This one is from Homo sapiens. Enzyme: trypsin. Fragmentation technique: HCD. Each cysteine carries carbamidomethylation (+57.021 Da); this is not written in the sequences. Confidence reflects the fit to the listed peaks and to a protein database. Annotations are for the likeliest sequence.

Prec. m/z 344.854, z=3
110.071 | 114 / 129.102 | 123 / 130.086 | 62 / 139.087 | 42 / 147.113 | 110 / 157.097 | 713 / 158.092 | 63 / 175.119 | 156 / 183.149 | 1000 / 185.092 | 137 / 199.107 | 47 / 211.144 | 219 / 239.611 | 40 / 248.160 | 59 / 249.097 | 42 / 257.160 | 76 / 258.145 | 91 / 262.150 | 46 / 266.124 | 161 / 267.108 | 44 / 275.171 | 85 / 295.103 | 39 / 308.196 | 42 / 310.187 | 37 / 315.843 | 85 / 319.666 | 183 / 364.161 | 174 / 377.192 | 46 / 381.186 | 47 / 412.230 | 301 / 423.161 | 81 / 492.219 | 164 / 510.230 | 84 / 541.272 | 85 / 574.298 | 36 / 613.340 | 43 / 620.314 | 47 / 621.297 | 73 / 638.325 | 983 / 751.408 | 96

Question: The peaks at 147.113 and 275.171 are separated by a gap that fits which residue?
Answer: The interval measures 128.058 and matches glutamine (Q), residue mass 128.059.

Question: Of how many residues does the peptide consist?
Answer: Residue count: 9.

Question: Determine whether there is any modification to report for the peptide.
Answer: Negative.

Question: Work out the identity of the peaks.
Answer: H immonium at 110.071 | y(1)-H2O at 129.102 | y(1)-NH3 at 130.086 | y(1) at 147.113 | a(2) at 157.097 | int(PL-CO) at 183.149 | b(2) at 185.092 | int(PL) at 211.144 | int(EH-H2O) at 249.097 | y(2)-H2O at 257.160 | y(2)-NH3 at 258.145 | int(HQ) at 266.124 | int(EH) at 267.108 | y(2) at 275.171 | int(PPL) at 308.196 | y(8)^3 at 315.843 | y(5)^2 at 319.666 | int(PEH) at 364.161 | y(3) at 412.230 | int(PEHQ) at 492.219 | y(4) at 541.272 | int(PLPEH) at 574.298 | y(5)-H2O at 620.314 | y(5)-NH3 at 621.297 | y(5) at 638.325 | y(6) at 751.408

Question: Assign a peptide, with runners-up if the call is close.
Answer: SPPLPEHQK, probability 0.99